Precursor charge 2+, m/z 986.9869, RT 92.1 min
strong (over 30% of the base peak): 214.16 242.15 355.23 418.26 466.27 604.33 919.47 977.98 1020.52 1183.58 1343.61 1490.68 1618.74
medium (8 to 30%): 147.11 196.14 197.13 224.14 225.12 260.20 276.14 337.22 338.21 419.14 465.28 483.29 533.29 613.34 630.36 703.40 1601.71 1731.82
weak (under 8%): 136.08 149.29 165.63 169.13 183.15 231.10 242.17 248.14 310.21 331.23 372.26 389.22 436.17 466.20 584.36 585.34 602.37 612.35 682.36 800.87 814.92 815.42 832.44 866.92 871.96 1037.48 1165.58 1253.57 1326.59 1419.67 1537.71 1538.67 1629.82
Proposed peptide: QLLQFC(+57.02)YTSEVADSALK
Posterior probability: 99%
Modified residues: carbamidomethylation on C6 | Chemical formula: C87H137N21O29S | Calculated mass: 1971.9612 Da | Mass error: -1.0 ppm | Bonds covered: 15 of 16 | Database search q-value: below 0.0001 | Protein: Bifunctional aspartokinase/homoserine dehydrogenase 2 (metL, P00562) | Precursor neutral mass: 1971.959 Da
Peaks accounted for: 147.11 is y1; 260.20 is y2; 331.23 is y3; 418.26 is y4; 533.29 is y5; 604.33 is y6; 703.40 is y7; 832.44 is y8; 919.47 is y9; 1020.52 is y10; 1183.58 is y11; 1343.61 is y12; 1490.68 is y13; 1618.74 is y14; 1731.82 is y15; 242.15 is b2; 355.23 is b3; 483.29 is b4; 630.36 is b5; 815.42 is y8-17; 1165.58 is y11-18; 1326.59 is y12-17; 1601.71 is y14-17; 800.87 is y14-18^2; 224.14 is b2-18; 225.12 is b2-17; 337.22 is b3-18; 338.21 is b3-17; 465.28 is b4-18; 466.27 is b4-17; 612.35 is b5-18; 613.34 is b5-17; 1037.48 is b8-17; 1537.71 is b13-18; 214.16 is a2; 602.37 is a5; 977.98 is p-18^2; 248.14 is internal QF-28; 276.14 is internal QF; 389.22 is internal LQF; 436.17 is internal QFC(+57.02); 136.08 is Y immonium

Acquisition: Sample origin: Escherichia coli. Recorded for this sample: strain: K-12; material: cell pellet; medium: M9 minimal medium with glucose. Proteins were proteolysed with trypsin. Note that the data were acquired on Q Exactive Plus with HCD fragmentation.